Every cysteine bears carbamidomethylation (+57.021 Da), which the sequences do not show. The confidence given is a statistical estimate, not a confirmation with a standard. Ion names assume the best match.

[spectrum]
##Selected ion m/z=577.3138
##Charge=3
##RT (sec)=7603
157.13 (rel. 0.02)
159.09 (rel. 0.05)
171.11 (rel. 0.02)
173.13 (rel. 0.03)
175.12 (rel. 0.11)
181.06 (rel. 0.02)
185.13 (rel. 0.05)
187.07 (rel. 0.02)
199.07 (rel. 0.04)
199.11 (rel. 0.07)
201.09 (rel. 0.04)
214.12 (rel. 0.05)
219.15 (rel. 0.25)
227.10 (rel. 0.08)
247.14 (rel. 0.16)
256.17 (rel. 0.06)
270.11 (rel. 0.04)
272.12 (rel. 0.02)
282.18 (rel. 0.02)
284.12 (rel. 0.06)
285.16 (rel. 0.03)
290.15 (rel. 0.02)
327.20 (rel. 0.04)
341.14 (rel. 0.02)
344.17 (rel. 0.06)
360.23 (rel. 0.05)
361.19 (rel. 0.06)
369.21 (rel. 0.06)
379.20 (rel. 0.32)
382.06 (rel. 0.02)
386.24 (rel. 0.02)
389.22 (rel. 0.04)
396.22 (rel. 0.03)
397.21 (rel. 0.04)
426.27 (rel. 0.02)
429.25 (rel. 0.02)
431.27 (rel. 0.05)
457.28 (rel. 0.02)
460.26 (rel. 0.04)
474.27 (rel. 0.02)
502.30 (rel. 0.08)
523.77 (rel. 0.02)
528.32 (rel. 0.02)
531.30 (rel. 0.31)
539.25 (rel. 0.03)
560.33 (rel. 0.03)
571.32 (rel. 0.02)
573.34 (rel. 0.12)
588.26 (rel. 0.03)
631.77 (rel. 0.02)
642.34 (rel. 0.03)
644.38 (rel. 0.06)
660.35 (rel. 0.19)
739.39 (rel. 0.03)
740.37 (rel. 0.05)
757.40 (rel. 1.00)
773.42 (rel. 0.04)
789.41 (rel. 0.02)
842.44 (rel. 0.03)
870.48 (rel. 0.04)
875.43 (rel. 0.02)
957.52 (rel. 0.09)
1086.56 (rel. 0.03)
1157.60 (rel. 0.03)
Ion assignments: 175.12 is y1 | 531.30 is y4 | 660.35 is y5 | 757.40 is y6 | 379.20 is y6 2+ | 870.48 is y7 | 957.52 is y8 | 1086.56 is y9 | 1157.60 is y10 | 247.14 is b2 | 360.23 is b3 | 431.27 is b4 | 502.30 is b5 | 573.34 is b6 | 644.38 is b7 | 773.42 is b8 | 344.17 is y2-NH3 | 739.39 is y6-H2O | 740.37 is y6-NH3 | 842.44 is b9-H2O | 219.15 is a2 | 157.13 is internal LA-CO | 171.11 is internal GI | 185.13 is internal LA | 187.07 is internal EG | 199.11 is internal PE-CO | 201.09 is internal AE | 214.12 is internal AAA | 227.10 is internal PE | 256.17 is internal LAA | 272.12 is internal AAE | 284.12 is internal PEG | 285.16 is internal AAAA | 327.20 is internal LAAA | 397.21 is internal LPEG | 159.09 is immonium W
Sequence: FVLAAAAESLPEGIWR (near certain)
Modifications: none | Error: -0.2 ppm | Share of listed intensity explained: 82% | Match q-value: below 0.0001 | Protein's organism: Ruegeria pomeroyi | Order taken from the database: F1-V2, G13-W15

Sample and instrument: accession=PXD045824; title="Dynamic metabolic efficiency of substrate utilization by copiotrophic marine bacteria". Organisms in this study: Alteromonas macleodii and Ruegeria pomeroyi DSS-3. The sample: strain: DSS-3; material: cells; medium: acetate. Digestion protease: trypsin. Instrument = Orbitrap Fusion.